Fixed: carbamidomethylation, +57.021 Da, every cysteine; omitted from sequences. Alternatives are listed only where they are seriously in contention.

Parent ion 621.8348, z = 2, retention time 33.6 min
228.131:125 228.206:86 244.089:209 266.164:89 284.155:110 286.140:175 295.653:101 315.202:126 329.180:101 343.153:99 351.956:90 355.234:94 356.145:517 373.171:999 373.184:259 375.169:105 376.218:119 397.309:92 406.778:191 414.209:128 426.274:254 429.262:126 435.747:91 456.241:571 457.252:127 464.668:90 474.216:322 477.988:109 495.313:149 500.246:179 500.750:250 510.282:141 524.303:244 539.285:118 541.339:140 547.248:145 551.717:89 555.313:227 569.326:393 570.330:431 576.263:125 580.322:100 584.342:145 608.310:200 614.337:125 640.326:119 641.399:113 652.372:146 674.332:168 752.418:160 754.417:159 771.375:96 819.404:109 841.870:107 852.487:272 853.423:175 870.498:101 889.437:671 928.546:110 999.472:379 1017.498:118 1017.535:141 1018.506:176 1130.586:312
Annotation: int GAV (228.131); int DGA (244.089); b3 (286.140); y3-NH3 (356.145); y3 (373.171); b5 (456.241); y4 (474.216); b6 (569.326); y6 (674.332); b9-H2O (852.487); b9 (870.498)
Proposed peptide: IDGAVLVTTPQE (likely)
Observed mass: 1241.655 Da

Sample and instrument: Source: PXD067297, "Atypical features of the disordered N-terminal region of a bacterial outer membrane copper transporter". Sample source (organism): Caulobacter vibrioides NA1000. The sample: strain: NA1000; medium: PYE. Proteins were proteolysed with trypsin. Source instrument: timsTOF Pro.